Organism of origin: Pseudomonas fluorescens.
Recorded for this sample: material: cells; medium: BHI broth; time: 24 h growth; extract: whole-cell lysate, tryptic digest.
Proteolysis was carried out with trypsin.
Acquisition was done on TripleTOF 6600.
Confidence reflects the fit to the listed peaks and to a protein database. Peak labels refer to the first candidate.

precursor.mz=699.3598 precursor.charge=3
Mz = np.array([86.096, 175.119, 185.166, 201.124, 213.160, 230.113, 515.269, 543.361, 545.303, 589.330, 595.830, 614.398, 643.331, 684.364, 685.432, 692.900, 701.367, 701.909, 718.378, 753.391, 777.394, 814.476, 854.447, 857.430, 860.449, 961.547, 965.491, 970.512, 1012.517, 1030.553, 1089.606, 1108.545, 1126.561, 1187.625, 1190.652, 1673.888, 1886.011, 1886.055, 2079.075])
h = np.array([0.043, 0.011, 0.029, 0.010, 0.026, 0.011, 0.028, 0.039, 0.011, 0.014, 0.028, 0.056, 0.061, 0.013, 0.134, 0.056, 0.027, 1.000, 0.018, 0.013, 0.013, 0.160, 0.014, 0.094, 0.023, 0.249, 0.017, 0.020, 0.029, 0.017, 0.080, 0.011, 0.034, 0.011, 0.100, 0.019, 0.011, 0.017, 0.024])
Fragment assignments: 753.391 -> y6; 854.447 -> y7; 1012.517 -> y9; 1126.561 -> y10; 515.269 -> b4; 643.331 -> b5; 857.430 -> b7; 970.512 -> b8; 1108.545 -> y10-H2O; 718.378 -> y13-H2O^2+; 86.096 -> imm L/I
Likeliest peptide: RNMIQVDLNGTTLQYAMK
Conf.: 0.90
Also possible: n/a
Mods: none
Theoretical neutral mass: 2095.0554 Da
Error: +1.0 ppm
Intensity explained: 14%
Neutral mass: 2095.058 Da